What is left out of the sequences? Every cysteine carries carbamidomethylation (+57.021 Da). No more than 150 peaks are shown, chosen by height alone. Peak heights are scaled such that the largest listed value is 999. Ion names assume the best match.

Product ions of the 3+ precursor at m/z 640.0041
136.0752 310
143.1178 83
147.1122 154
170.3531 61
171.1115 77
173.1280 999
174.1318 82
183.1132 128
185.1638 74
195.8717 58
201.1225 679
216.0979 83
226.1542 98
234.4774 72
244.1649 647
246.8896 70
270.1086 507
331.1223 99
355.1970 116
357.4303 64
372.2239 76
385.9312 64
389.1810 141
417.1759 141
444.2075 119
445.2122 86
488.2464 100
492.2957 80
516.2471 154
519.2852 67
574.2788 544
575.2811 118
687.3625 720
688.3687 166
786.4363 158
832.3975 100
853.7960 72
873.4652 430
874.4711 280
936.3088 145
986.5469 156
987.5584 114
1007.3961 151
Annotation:
147.1122: y1
173.1280: a2
174.1318: a2 isotope
183.1132: b2-H2O
201.1225: b2
216.0979: int(SQ)
226.1542: y2-H2O
244.1649: y2
270.1086: int(PGD)
331.1223: int(SDQ)
355.1970: y3-NH3
372.2239: y3
417.1759: int(PGDF)
444.2075: int(LSDQ)
516.2471: int(PGDFV)
574.2788: y5
575.2811: y5 isotope
687.3625: y6
688.3687: y6 isotope
786.4363: y7
873.4652: y8
874.4711: y8 isotope
986.5469: y9
987.5584: y9 isotope
Sequence: SLSQPGDFVLSVLSDQPK picked at isotope +1, 90%
Explained intensity: 78% | Bond coverage: 9 of 17 | Protein match: Tyrosine-protein phosphatase non-receptor type 6 (PTPN6, P29350) | Residues the ladder does not order: S1-L2, S3-V9, S14-D15

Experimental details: Organism of origin: Homo sapiens. The data were collected using HCD fragmentation.